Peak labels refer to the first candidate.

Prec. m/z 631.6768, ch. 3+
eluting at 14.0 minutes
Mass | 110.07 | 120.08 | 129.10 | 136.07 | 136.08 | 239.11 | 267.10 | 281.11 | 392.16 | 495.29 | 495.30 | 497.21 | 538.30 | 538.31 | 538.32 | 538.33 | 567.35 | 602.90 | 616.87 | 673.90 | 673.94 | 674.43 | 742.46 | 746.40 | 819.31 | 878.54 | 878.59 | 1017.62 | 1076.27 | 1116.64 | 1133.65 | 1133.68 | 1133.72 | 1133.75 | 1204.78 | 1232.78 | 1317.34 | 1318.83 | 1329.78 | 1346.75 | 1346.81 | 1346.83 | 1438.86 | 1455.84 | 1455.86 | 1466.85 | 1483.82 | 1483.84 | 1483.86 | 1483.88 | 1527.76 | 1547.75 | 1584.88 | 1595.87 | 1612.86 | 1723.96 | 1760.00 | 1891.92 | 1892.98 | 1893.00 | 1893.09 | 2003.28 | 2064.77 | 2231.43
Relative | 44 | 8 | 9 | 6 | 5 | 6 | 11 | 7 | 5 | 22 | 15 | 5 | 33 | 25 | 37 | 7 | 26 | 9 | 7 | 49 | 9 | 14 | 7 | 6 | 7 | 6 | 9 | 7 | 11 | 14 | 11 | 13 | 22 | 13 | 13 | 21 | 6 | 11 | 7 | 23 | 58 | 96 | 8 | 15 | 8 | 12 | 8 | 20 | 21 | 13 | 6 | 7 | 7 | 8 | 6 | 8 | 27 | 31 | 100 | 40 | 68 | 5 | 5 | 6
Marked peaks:
mz,ion
281.11,y2 +FD
1133.68,b10
567.35,b10^2
1232.78,b11 +V
616.87,b11^2
1346.81,b12 +N
673.90,b12^2
1483.86,b13 +H
742.46,b13^2
1612.86,b14 +E
1760.00,b15 +F
392.16,y3-18
1116.64,b10-17
1329.78,b12-17
1466.85,b13-17
1595.87,b14-17
1204.78,a11
1455.86,a13
1893.00,parent
110.07,H immonium
Possible peptides:
1. VPRRVINAINVNHEFD (probable, 90%)
Precursor error: +3.6 ppm; Intensity explained: 34%; Cleavages seen: 6 of 15; Species: Homo sapiens; Neutral mass: 1892.009 Da; Stretches of unproven order: V1-N10

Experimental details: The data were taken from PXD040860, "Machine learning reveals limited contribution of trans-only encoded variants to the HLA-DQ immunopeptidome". Biological source: Homo sapiens. Recorded for this sample: run type: fraction series; strain: IHW09031; material: HLA-homozygous B lymphoblastoid cells; medium: RPMI with 15% fetal bovine serum and sodium pyruvate; extract: HLA-DQ-bound peptides (SPVL3 antibody affinity eluate); fraction: RP-HPLC fraction 20. No enzymatic digestion preceded the measurement of these peptides. The spectra were recorded on TripleTOF 5600.